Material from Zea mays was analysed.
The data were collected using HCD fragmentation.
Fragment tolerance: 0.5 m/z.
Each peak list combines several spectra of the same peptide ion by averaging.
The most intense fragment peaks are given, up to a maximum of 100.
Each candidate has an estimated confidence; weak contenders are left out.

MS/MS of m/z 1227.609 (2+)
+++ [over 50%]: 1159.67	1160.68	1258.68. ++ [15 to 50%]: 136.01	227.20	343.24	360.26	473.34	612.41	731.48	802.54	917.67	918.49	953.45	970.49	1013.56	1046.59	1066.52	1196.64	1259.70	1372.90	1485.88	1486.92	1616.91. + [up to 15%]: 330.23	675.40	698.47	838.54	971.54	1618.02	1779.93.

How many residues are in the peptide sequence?
Number of residues: 21.

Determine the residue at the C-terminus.
Lysine (K).

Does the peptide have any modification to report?
None to report.

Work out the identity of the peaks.
360.26: y3 +NVK
473.34: y4 +I
731.48: y6 +EE
802.54: y7 +A
917.67: y8 +D
1046.59: y9 +E
1159.67: y10 +L
1258.68: y11 +V
1485.88: y13 +NL
1616.91: y14 +M
1779.93: y15 +Y
227.20: b2 +II
675.40: b6
838.54: b7 +Y
1196.64: b10 +MNL
343.24: y3-NH3
1066.52: b9-NH3
136.01: immonium Y
918.49: y8 isotope
1160.68: y10 isotope
1259.70: y11 isotope
1486.92: y13 isotope
1618.02: y14 isotope

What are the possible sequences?
IIGFDEYMNLVLEDAEEINVK 99%

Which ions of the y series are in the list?
y3, y4, y6, y7, y8, y9, y10, y11, y13, y14 and y15.

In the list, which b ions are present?
b2, b6, b7 and b10.

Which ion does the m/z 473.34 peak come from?
m/z 473.34, ion y4, the last 4 residues (INVK), charge 1+.